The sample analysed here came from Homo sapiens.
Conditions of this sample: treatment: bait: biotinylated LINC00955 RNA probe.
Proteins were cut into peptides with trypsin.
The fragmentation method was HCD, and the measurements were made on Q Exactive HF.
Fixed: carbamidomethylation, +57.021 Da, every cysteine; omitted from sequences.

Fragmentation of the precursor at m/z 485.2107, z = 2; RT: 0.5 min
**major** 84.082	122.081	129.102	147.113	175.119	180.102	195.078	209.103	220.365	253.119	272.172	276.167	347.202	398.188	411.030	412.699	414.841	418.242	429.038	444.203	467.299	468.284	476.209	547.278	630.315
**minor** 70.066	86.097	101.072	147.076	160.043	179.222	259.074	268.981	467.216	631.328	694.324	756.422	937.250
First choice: QM[Oxidation]M[Oxidation]EAATR
Match confidence: 99%
Other contenders: none close
Modified residues: oxidation on M2 and oxidation on M3
Theoretical neutral mass: 968.4056 Da
Cleavages seen: 6 of 7
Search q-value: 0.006
From protein: U4/U6 small nuclear ribonucleoprotein Prp3 (PRPF3, O43395)
Residues: 144-151
Species: Homo sapiens
Order taken from the database: Q1-M2
Peaks accounted for: y1 175.12, y2 276.17, y3 347.20, y4 418.24, y5 547.28, y6 694.32, b2-NH3 259.07, a1 101.07, parent-H2O^2 476.21